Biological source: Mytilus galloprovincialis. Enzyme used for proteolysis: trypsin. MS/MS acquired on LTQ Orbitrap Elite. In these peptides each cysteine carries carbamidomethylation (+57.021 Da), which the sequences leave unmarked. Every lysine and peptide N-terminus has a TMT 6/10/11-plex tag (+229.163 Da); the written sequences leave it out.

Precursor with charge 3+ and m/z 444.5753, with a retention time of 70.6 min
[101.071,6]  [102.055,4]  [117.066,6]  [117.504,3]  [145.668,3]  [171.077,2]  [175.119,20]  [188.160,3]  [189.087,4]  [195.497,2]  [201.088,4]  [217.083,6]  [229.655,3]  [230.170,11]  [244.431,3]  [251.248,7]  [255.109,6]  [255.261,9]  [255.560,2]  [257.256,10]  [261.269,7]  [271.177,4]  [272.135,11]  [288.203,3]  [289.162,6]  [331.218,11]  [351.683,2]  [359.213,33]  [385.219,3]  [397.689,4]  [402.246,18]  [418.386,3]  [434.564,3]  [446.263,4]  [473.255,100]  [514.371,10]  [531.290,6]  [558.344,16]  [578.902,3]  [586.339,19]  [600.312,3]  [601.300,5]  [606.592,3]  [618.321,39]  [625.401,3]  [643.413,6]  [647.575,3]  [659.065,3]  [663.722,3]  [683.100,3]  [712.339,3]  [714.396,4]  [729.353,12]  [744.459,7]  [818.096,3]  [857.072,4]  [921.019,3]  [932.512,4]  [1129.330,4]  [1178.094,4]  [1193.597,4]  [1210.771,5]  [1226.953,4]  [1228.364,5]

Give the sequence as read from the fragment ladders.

The precursor ion (m/z 444.5753, charge 3+) has a neutral mass of 1330.704 Da.

y series, reading in from the C-terminus, initial value water plus a proton (19.018):
y1 175.119: +156.101 = R
y2 289.162: +114.043 = N
y3 402.246: +113.084 = L/I
y4 531.290: +129.044 = E
y5 618.321: +87.031 = S
MH+ - last y ion: 713.39 = an unresolved gap

For the b series, read from the N-terminus and start from a proton (1.007):
b1 359.213: +358.206 = E with the terminal +229.16
b2 473.255: +114.042 = N
b3 586.339: +113.084 = L/I
b4 714.396: +128.057 = Q

The matched peptide is ENLQSEINR, calculated mass 1330.704 Da. Note that the steps do not separate L from I.

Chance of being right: 0.99
Interpreted peaks:
mz,ion
175.119,y1
289.162,y2
402.246,y3
531.290,y4
618.321,y5
359.213,b1
473.255,b2
586.339,b3
714.396,b4
272.135,y2-NH3
385.219,y3-NH3
600.312,y5-H2O
601.300,y5-NH3
729.353,y6-NH3
331.218,a1
558.344,a3
189.087,int. SE-CO
217.083,int. SE
101.071,imm Q
102.055,imm E
230.170,whole tag